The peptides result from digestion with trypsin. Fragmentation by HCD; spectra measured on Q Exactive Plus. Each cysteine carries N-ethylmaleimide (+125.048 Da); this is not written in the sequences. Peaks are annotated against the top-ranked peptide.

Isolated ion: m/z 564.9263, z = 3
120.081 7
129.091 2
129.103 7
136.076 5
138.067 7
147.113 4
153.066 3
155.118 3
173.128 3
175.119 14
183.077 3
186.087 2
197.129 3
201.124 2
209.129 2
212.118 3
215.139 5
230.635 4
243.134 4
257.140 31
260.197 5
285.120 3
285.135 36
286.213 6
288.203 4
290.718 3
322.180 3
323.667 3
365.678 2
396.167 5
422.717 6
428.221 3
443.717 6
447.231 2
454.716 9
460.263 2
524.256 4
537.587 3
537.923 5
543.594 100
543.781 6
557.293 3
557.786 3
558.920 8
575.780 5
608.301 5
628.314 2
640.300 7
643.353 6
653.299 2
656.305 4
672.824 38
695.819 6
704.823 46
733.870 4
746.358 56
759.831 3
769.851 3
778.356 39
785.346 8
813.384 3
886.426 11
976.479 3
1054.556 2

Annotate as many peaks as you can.
175.119	y1 +R
460.263	y3 +RE
230.635	y3^2
454.716	y7^2
575.780	y9^2 +LE
640.300	y10^2 +E
704.823	y11^2 +E
778.356	y12^2 +F
285.135	b2 +HF
656.305	b5 +EEL
785.346	b6 +E
759.831	b12^2
422.717	y7-CH4SO^2
543.781	y9-CH4SO^2
608.301	y10-CH4SO^2
672.824	y11-CH4SO^2
695.819	y11-H2O^2
746.358	y12-CH4SO^2
396.167	b3-H2O
257.140	a2
543.594	precursor-CH4SO^3
558.920	precursor-H2O^3
120.081	immonium F

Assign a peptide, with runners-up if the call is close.
HFEELEATM[+15.9949]ERER
P(correct): 0.99